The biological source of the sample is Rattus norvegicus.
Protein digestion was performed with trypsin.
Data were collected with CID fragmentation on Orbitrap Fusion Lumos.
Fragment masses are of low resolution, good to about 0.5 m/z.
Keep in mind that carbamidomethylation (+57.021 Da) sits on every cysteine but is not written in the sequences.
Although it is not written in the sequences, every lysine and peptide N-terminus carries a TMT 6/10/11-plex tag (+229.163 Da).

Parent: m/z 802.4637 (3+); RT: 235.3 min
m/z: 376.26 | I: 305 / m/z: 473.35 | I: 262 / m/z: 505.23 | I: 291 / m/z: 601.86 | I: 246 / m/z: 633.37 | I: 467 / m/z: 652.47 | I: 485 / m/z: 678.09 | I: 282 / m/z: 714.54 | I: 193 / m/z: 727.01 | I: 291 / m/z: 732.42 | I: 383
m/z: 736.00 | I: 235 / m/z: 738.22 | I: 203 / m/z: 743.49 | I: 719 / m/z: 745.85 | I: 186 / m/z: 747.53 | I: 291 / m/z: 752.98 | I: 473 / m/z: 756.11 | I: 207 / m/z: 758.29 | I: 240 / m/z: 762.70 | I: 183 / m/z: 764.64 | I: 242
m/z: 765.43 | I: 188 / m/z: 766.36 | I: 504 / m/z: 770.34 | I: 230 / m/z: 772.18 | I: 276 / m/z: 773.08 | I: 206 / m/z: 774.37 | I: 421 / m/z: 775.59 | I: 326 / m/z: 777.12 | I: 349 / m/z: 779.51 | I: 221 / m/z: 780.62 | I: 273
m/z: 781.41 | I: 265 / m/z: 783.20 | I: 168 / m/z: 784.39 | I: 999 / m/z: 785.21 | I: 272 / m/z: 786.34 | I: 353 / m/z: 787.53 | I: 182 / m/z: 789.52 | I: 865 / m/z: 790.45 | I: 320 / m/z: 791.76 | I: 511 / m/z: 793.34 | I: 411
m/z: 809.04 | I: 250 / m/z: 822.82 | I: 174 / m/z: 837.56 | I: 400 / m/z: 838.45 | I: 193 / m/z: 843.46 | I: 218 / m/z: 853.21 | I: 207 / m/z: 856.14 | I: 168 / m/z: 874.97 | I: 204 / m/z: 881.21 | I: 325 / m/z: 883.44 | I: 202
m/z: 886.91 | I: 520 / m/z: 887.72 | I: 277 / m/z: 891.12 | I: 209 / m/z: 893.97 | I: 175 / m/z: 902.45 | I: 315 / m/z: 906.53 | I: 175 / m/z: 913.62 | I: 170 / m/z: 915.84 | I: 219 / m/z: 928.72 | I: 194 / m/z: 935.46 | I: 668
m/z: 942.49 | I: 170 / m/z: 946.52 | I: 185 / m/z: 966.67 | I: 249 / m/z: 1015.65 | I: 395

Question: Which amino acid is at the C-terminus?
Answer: That is lysine (K).

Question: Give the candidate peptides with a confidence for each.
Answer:
1) FLGAIGM[Oxidation]PGLTSLIGVQEK (98%)

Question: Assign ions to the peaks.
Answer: 376.26 y1, 505.23 y2, 633.37 y3, 732.42 y4, 789.52 y5, 902.45 y6, 1015.65 y7, 736.00 y12(2+), 935.46 b7, 601.86 b10(2+), 652.47 b11(2+), 809.04 b14(2+), 837.56 b15(2+), 886.91 b16(2+), 743.49 b13-H2O(2+), 790.45 y5 13C

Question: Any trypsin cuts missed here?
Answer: Zero.

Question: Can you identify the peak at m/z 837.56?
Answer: Ion: b15(2+). m/z: 837.56. Corresponds to the first 15 residues (FLGAIGMPGLTSLIG), charge 2+.

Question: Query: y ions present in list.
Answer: y1, y2, y3, y4, y5, y6, y7 and y12.